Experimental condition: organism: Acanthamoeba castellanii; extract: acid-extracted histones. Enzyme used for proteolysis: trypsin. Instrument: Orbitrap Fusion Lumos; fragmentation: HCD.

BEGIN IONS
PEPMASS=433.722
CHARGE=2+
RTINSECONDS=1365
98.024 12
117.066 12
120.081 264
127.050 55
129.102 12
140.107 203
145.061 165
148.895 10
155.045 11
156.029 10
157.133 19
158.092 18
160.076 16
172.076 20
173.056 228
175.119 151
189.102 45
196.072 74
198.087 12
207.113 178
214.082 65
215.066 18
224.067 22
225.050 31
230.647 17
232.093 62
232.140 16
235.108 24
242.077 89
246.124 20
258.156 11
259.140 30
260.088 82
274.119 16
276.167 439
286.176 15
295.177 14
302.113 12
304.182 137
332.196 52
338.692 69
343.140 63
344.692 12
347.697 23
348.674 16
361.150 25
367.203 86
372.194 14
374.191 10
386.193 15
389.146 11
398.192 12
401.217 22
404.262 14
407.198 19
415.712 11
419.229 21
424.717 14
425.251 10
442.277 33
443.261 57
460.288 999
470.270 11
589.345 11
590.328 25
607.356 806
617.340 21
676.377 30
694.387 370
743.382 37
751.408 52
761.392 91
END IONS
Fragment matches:
175.119  y1
276.167  y2
460.288  y3
607.356  y4
304.182  y4^2+
694.387  y5
347.697  y5^2+
751.408  y6
173.056  b2
260.088  b3
158.092  y1-NH3
258.156  y2-H2O
259.140  y2-NH3
442.277  y3-H2O
443.261  y3-NH3
589.345  y4-H2O
590.328  y4-NH3
295.177  y4-H2O^2+
676.377  y5-H2O
338.692  y5-H2O^2+
367.203  y6-H2O^2+
155.045  b2-H2O
242.077  b3-H2O
389.146  b4-H2O
145.061  a2
232.093  a3
424.717  parent-H2O^2+
207.113  internal SF-CO
235.108  internal SF
286.176  internal K[Propionyl]T
332.196  internal FK[Propionyl]
401.217  internal SFK[Propionyl]-H2O
419.229  internal SFK[Propionyl]
120.081  imm. F
First choice: DGSFK[Propionyl]TR
Match confidence: probable, 90%
Monoisotopic mass: 865.4294 Da
Share of listed intensity explained: 81%
Cleavages seen: 6 of 6
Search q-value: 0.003
Residues whose order the peaks leave open: none